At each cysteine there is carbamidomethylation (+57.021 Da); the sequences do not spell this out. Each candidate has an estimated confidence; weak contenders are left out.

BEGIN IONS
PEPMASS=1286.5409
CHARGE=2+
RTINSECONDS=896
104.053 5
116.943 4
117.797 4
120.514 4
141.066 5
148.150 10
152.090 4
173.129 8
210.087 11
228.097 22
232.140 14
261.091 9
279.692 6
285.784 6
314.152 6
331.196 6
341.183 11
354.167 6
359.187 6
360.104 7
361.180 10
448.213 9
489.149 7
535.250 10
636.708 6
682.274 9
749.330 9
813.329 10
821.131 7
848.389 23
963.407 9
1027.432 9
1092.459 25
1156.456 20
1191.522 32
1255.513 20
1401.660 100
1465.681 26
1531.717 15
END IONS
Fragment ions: y(13)-CH4SO (1401.660); y(11)-CH4SO (1191.522); y(13) (1465.681); y(10)-CH4SO (1092.459); y(8)-CH4SO (848.389); b(3)-H2O (228.097); y(10) (1156.456); y(11) (1255.513); y(2) (232.140); b(4)-H2O (341.183); y(7) (813.329); y(3) (361.180); y(5) (535.250); y(6) (682.274); y(9) (1027.432); y(4) (448.213); int. EDD (360.104); b(4) (359.187); a(4) (331.196); imm(M) (104.053); b(2)-H2O (141.066)
Hits:
1. GTSLMEDDEEPIVEDVMM[+15.9949]SSEGR (prob. 0.80)
2. GTSLMEDDEEPIVEDVM[+15.9949]MSSEGR (prob. 0.20)
These differ only in where the modification sits.
Neutral mass: 2571.067 Da

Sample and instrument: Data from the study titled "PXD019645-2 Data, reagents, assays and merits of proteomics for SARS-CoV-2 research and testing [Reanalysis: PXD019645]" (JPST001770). Digested with trypsin. Instrument: Orbitrap Fusion Lumos.